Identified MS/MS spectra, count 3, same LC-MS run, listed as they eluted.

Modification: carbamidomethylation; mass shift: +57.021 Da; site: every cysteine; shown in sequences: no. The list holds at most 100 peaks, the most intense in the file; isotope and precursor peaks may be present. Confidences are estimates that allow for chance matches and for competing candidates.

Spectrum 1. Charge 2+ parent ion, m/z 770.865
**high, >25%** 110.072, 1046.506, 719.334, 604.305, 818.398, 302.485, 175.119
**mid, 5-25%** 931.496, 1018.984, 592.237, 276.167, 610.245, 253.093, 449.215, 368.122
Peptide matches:
- ELDHDLVDAQETR, probability 99%
Fragment annotation:
175.119,y(1)
276.167,y(2)
604.305,y(5)
719.334,y(6)
818.398,y(7)
931.496,y(8)
1046.506,y(9)
610.245,b(5)
592.237,b(5)-H2O
253.093,internal DH
368.122,internal DHD
110.072,imm H

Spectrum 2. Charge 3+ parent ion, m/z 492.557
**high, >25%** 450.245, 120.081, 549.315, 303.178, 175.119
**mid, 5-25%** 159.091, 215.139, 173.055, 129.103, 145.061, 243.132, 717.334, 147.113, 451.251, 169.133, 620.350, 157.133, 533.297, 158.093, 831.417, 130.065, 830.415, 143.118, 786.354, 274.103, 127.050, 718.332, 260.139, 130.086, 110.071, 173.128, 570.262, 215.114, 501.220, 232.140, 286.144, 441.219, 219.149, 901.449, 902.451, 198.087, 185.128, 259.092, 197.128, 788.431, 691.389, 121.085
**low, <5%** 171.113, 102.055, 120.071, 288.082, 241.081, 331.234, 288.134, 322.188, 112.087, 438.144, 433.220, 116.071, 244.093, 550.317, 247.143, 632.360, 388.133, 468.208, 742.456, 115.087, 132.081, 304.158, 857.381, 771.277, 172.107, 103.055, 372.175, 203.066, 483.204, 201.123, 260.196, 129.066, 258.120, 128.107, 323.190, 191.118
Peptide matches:
- DGDTWALFEHER, probability 99%
Fragment annotation:
175.119,y(1)
304.158,y(2)
441.219,y(3)
570.262,y(4)
717.334,y(5)
830.415,y(6)
901.449,y(7)
173.055,b(2)
288.082,b(3)
158.093,y(1)-NH3
145.061,a(2)
274.103,internal GDT
102.055,imm E
110.071,imm H
112.087,imm R-NH3
120.081,imm F
159.091,imm W
121.085,imm F 13C
718.332,y(5) 13C
831.417,y(6) 13C
902.451,y(7) 13C
Further peaks fit a co-eluting peptide: IEEELGDAAVFAGR (3+), giving y(2) 232.140, b(2) 243.132, y(3) 303.178, b(3) 372.175, y(4) 450.245, b(4) 501.220, y(5) 549.315, y(6) 620.350, y(7) 691.389, b(7) 786.354, b(8) 857.381

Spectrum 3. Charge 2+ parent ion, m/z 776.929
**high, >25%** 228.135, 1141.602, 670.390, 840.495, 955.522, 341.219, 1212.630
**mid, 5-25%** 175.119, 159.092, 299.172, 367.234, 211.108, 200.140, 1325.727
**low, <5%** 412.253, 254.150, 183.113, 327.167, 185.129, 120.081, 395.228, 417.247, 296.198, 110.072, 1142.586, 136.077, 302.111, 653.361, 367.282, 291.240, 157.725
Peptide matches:
- LNLAWDGLPGVLER, probability 99%
Fragment annotation:
175.119,y(1)
417.247,y(3)
670.390,y(6)
840.495,y(8)
955.522,y(9)
1141.602,y(10)
1212.630,y(11)
1325.727,y(12)
228.135,b(2)
341.219,b(3)
412.253,b(4)
653.361,y(6)-NH3
211.108,b(2)-NH3
395.228,b(4)-NH3
200.140,a(2)
185.129,internal LA
254.150,internal PGV
299.172,internal NLA
367.234,internal LPGV
159.092,imm W

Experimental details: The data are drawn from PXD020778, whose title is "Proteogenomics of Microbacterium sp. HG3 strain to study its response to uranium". The sample was obtained from Microbacterium sp. Sample conditions: strain: HG3. The peptides result from digestion with trypsin. Which instrument? Q Exactive HF.